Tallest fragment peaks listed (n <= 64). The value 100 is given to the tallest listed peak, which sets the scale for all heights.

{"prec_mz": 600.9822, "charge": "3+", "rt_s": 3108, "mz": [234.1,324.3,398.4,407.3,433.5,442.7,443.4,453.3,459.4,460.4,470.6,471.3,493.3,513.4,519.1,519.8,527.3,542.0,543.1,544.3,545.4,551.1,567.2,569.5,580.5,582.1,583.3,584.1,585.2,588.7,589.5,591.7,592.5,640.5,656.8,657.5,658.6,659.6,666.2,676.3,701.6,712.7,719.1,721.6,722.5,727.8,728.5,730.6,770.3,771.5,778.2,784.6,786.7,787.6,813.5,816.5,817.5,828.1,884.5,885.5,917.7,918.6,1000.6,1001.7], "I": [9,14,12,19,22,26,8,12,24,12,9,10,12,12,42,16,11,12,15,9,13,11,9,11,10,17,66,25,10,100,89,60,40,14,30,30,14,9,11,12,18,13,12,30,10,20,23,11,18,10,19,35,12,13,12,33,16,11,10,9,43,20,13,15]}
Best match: EVLENNNATDIQIISK (prob. 99%)
Molecular formula: C76H129N21O29
Mass error: -1.0 ppm
Intensity explained: 30%
Protein's organism: Clostridioides difficile
Neutral mass: 1799.925 Da
Marked peaks: 234.1 (y2+); 588.7 (y5+); 701.6 (y6+); 816.5 (y7+); 917.7 (y8+); 459.4 (y8++); 666.2 (y12++); 730.6 (y13++); 471.3 (b4+); 813.5 (b7+); 884.5 (b8+); 493.3 (b9++); 551.1 (b10++); 784.6 (b14++); 324.3 (b3-H2O+); 453.3 (b4-H2O+); 817.5 (y7+ isotope); 918.6 (y8+ isotope)

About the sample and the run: The biological material was derived from Clostridioides difficile 050-P50-2011. Sample details: material: cells (cytoplasmic proteome); genotype: wild type; treatment: low iron; dose: 0.2 µM iron; time: exponential growth phase; medium: Clostridium difficile minimal medium (CDMM). enzyme=trypsin. The mass spectrometer used was LTQ Orbitrap Elite, with CID as the fragmentation method. Fragment tolerance: 0.5 m/z.